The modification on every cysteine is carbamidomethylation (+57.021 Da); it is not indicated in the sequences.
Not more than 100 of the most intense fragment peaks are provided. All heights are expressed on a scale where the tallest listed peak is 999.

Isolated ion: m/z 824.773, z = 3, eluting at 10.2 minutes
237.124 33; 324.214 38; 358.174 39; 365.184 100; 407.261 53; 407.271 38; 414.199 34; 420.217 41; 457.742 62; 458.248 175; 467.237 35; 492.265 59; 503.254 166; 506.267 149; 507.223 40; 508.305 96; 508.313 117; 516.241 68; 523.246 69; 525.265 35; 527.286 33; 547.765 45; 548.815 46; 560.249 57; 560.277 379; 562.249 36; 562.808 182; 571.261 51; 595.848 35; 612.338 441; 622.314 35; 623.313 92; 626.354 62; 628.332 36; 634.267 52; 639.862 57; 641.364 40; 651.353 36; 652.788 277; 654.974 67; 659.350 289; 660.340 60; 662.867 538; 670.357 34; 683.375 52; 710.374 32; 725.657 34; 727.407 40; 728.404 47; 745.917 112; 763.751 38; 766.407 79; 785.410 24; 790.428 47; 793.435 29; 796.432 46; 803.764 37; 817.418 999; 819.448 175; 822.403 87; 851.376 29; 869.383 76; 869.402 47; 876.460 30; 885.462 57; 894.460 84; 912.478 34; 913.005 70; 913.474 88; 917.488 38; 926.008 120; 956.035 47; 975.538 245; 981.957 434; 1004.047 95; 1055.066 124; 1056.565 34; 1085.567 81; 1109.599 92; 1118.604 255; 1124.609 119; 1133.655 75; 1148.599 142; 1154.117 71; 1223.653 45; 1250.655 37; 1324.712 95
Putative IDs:
1. VREDLGFPPLVTPTSQIVGTQAF: high
Formula: C113H178N28O34; Explained intensity: 47%; Bonds covered: 13 of 22; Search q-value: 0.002; Observed mass: 2471.297 Da; Specificity: one end was not made by the enzyme; Order taken from the database: V1-G6, P13-I17
Interpreted peaks: {"y2": 237.124, "y3": 365.184, "y5": 523.246, "y6": 622.314, "y11": 1148.599, "b6": 670.357, "b7": 817.418, "b8(2+)": 457.742, "b9(2+)": 506.267, "b10": 1124.609, "b10(2+)": 562.808, "b11(2+)": 612.338, "b12": 1324.712, "b12(2+)": 662.867, "b17(2+)": 926.008, "b18(2+)": 975.538, "b19(2+)": 1004.047, "b21(2+)": 1118.604, "b22(2+)": 1154.117, "b15-H2O(2+)": 796.432, "b17-NH3(2+)": 917.488, "b21-H2O(2+)": 1109.599, "GTQA internal": 358.174, "PTSQ internal": 414.199, "PPLVT internal": 508.313, "PTSQI internal": 527.286, "PTSQIV internal": 626.354}

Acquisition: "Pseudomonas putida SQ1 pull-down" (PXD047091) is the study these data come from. The biological material was derived from Pseudomonas putida. Recorded for this sample: strain: SQ1; material: cell lysate; medium: sulfoquinovose; extract: streptavidin pull-down, on-bead digest. The proteins had been digested by trypsin. The instrument in this experiment was Bruker Daltonics timsTOF series.